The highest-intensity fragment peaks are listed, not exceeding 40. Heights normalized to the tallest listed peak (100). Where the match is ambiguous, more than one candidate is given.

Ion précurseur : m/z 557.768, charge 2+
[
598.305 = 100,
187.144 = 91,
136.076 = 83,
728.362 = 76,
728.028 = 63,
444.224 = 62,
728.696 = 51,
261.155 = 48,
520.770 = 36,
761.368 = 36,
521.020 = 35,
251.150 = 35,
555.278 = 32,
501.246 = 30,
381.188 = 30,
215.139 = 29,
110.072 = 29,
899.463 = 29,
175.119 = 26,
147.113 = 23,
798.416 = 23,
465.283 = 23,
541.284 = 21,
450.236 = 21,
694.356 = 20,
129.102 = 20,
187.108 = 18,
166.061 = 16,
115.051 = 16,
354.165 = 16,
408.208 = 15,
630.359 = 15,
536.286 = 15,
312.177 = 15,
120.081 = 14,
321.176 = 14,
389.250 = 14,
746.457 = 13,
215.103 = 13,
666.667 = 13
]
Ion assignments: {"175.119": "y1 +R", "312.177": "y2 +H", "541.284": "y4 +TQ", "598.305": "y5 +G", "761.368": "y6 +Y", "381.188": "y6^2+", "354.165": "b3 +(pyro)-QEL", "110.072": "imm H", "136.076": "imm Y"}
Best candidate: (pyro)-QELYGTQHR
P(correct): 0.99
Modified residues: cyclisation to pyroglutamate on the N-terminus | Calculated monoisotopic mass: 1113.5203 Da | Matched intensity: 28% | Bonds covered: 5 of 8 | From protein: Cytochrome c oxidase subunit 6, mitochondrial (COX6, A0A0F7SWQ9) | Position in protein: 137-145

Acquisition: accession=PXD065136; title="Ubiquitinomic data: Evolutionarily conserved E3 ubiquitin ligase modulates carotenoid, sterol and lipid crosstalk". Sample species: Phaffia rhodozyma. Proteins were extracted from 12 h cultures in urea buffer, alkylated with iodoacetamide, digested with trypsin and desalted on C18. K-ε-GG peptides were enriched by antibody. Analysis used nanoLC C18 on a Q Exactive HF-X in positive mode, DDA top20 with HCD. Sample conditions: strain: CBS 6938; material: cells; time: 12 h culture; extract: K-ε-GG ubiquitin remnant peptide enrichment. The protease here was trypsin. Mass spectrometer: Q Exactive HF-X. Fragmentation method: HCD.